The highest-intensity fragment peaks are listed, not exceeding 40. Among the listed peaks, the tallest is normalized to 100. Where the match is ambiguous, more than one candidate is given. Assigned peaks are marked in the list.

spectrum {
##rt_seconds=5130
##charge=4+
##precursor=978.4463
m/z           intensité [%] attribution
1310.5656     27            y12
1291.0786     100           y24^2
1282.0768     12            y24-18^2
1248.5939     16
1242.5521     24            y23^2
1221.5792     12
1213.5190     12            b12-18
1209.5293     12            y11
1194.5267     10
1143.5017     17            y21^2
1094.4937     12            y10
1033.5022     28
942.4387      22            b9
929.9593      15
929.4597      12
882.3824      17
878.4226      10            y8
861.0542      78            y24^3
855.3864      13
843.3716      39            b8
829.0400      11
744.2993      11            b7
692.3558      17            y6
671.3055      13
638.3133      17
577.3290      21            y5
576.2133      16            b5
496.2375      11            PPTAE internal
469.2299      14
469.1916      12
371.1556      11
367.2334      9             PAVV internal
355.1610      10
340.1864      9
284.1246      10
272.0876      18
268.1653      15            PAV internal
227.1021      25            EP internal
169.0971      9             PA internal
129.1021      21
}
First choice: STEEEPAVVSDSVPPTAEAAEDNFKTDDTADDTTLSR, 90%
Modifications: none | Precursor mass error: +4.1 ppm | Explained intensity: 65% | Backbone bonds with an ion: 13 of 36 | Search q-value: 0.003 | From protein: Uncharacterized protein (MARPO_0081s0068, A0A2R6WKH0) | Residues: 1339-1375 | Measured neutral mass: 3909.756 Da | Order not shown by the fragments: S1-E5, P6-A7, S10-V13, P15-T16, A17-K25, D28-T29, A30-D31, T33-R37

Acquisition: The analysed material came from Marchantia polymorpha. Cleavage enzyme: trypsin. The measurements used Orbitrap Exploris 480 as the mass spectrometer and HCD for fragmentation.